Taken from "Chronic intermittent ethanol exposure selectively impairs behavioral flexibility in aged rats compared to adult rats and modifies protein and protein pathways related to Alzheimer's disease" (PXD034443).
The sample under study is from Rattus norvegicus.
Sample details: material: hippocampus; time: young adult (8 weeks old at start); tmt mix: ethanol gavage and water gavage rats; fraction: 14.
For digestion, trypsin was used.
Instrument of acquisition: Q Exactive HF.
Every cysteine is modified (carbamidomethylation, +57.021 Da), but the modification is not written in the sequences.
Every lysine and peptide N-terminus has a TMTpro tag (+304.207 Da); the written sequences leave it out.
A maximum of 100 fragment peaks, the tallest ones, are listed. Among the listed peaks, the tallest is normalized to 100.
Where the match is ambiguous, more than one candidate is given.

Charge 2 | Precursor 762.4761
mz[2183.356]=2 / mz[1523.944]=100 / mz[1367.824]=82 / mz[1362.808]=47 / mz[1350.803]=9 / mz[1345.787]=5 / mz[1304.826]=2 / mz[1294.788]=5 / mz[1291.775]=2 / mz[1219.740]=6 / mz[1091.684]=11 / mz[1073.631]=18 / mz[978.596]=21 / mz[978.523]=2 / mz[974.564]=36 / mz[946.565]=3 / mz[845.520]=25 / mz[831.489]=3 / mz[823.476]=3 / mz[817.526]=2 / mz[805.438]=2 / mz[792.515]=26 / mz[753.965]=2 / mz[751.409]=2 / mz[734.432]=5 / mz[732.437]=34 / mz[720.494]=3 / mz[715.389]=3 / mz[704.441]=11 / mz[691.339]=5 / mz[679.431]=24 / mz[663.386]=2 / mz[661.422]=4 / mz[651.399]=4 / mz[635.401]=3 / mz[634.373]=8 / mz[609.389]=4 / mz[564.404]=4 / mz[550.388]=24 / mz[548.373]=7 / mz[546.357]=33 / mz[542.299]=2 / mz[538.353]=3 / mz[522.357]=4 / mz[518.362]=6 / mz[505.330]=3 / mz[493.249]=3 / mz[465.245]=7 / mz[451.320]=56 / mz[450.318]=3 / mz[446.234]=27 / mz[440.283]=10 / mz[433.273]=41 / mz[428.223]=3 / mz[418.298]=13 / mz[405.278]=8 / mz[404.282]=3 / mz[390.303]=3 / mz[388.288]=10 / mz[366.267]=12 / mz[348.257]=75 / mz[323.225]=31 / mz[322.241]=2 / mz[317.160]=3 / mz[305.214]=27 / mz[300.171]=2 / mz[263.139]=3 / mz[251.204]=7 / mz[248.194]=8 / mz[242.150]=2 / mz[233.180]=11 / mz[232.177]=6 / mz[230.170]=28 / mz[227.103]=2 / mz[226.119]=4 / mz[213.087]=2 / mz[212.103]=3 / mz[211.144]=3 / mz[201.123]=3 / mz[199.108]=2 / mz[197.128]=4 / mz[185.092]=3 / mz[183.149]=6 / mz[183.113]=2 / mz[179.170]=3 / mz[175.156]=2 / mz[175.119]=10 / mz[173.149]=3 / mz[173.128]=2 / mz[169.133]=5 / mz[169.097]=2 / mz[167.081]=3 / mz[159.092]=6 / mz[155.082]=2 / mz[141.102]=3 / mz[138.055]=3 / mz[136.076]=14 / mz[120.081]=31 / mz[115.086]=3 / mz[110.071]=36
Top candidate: QLWLEVK (confidence 0.99)
Modifications: only the fixed ones; Elemental formula: C60[13C]14H120N12[15N]4O17; Theoretical neutral mass: 1522.9368 Da; Bond coverage: 6 of 6; Measured neutral mass: 1522.938 Da
Matched peaks: [(159.092, "immonium W"), (305.214, "intact tag"), (405.278, "a1"), (433.273, "b1"), (451.320, "y1"), (518.362, "a2"), (542.299, "int(LWLE)"), (546.357, "b2"), (550.388, "y2"), (661.422, "y3-H2O"), (679.431, "y3"), (704.441, "a3"), (732.437, "b3"), (753.965, "precursor-NH3²⁺"), (792.515, "y4"), (817.526, "a4"), (845.520, "b4"), (946.565, "a5"), (974.564, "b5"), (978.596, "y5"), (1073.631, "b6"), (1091.684, "y6"), (1523.944, "precursor")]